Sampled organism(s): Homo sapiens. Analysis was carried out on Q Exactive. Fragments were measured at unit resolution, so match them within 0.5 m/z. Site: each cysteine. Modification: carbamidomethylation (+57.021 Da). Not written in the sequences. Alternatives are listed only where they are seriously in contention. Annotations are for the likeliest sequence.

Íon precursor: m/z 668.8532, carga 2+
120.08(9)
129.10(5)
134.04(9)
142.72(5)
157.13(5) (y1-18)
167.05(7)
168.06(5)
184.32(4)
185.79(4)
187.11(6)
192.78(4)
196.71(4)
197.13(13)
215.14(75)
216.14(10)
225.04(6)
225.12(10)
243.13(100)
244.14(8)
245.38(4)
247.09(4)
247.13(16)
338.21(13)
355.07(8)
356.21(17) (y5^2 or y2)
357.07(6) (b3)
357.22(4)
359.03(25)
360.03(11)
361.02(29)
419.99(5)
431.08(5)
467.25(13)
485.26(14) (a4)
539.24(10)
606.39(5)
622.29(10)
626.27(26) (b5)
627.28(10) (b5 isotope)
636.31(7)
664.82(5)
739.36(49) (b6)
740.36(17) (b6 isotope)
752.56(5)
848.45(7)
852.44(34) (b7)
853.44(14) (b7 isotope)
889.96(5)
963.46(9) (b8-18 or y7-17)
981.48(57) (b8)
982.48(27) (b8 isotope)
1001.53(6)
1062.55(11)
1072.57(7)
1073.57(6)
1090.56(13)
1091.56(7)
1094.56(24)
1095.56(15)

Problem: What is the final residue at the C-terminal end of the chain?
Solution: Arginine [R].

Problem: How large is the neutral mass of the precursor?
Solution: With 1.00728 as the proton mass, (m/z − 1.00728) × 2 = 1335.692 Da.

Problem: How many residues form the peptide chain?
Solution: Peptide length = 10 residues.

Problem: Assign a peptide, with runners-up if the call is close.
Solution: ENIRIILET[+79.9663]R (98%)

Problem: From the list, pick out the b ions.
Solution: b3, b5, b6, b7 and b8.